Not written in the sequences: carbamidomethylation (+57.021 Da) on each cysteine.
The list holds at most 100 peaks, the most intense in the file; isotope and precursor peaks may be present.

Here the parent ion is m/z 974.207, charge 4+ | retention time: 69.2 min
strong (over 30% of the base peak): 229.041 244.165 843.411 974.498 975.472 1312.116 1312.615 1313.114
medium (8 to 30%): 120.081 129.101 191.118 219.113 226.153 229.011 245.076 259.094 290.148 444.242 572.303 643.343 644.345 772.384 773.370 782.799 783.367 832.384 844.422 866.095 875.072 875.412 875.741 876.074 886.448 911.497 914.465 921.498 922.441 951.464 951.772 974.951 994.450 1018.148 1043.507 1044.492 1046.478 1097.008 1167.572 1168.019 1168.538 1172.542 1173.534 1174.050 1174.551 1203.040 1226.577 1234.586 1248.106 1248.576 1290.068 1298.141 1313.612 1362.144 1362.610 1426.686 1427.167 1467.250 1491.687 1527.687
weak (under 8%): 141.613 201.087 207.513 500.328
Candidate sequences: {"FAALEQPEVERRPSPHDEEEFEVEEAAEAQAEPK": 0.90}
Mods: none
Calculated mass: 3892.8028 Da
Backbone bonds with an ion: 14 of 33
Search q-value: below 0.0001
Protein's organism: Homo sapiens
Neutral mass: 3892.799 Da
Order not shown by the fragments: F1-A2, L4-P7, E8-E20, F21-E22, A31-E32, P33-K34
Interpreted peaks:
244.165,y2 +PK
444.242,y4 +AE
572.303,y5 +Q
643.343,y6 +A
772.384,y7 +E
843.411,y8 +A
914.465,y9 +A
1043.507,y10 +E
1172.542,y11 +E
1046.478,y27^3
219.113,b2 +FA
290.148,b3 +A
1174.050,b20^2
1312.116,b22^2 +FE
875.072,b22^3
129.101,y1-H2O
226.153,y2-H2O
191.118,a2
201.087,internal EA
245.076,internal DE
259.094,internal EE
120.081,immonium F
644.345,y6 isotope
844.422,y8 isotope
875.412,b22^3 isotope
875.741,b22^3 2nd isotope
876.074,b22^3 3rd isotope
1174.551,b20^2 isotope
1312.615,b22^2 isotope
1313.114,b22^2 2nd isotope
1313.612,b22^2 3rd isotope

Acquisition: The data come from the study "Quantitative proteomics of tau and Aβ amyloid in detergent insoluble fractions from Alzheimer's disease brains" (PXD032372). The specimen is from Homo sapiens. Experimental condition: material: frontal cortex; clinical group: Alzheimer's disease. Proteins were cut into peptides with trypsin. The spectra come from Orbitrap Eclipse, and fragmentation was by HCD.